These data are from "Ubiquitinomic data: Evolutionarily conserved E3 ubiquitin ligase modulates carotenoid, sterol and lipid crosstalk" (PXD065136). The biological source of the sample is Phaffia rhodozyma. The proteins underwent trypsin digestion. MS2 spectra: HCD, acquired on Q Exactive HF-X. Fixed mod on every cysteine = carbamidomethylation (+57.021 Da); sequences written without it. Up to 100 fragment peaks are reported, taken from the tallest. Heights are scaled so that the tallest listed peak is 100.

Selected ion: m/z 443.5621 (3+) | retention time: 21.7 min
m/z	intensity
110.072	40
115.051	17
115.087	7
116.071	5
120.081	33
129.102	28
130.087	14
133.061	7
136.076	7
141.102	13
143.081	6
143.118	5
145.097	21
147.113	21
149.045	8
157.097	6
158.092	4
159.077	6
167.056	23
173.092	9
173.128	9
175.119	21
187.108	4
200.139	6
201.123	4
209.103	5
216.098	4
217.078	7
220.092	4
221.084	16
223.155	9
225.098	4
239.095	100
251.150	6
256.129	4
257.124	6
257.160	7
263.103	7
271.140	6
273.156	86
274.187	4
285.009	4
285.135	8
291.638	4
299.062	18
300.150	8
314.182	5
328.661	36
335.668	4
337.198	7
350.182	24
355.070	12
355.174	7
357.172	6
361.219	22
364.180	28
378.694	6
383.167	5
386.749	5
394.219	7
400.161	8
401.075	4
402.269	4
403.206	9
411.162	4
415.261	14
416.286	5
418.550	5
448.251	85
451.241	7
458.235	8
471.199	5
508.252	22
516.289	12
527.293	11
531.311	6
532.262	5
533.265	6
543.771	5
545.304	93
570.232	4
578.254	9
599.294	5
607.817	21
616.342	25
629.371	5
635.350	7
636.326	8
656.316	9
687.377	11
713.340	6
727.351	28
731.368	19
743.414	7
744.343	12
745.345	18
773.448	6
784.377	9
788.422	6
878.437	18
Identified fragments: 175.119: y1 | 274.187: y2 | 361.219: y3 | 448.251: y4 | 545.304: y5 | 273.156: y5(2+) | 616.342: y6 | 731.368: y7 | 878.437: y8 | 508.252: y9(2+) | 543.771: y10(2+) | 314.182: b2 | 451.241: b3 | 713.340: b5 | 357.172: b5(2+) | 784.377: b6 | 158.092: y1-17 | 257.160: y2-17 | 527.293: y5-18 | 256.129: APS internal | 400.161: HFD internal | 471.199: AHFD internal | 110.072: imm H | 120.081: imm F
Assignment: K[GG]AHFDAPSSVR - 99%
Calculated mass: 1327.6633 Da
Intensity explained: 40%
Bonds covered: 10 of 10
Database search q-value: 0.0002
Residues the ladder does not order: none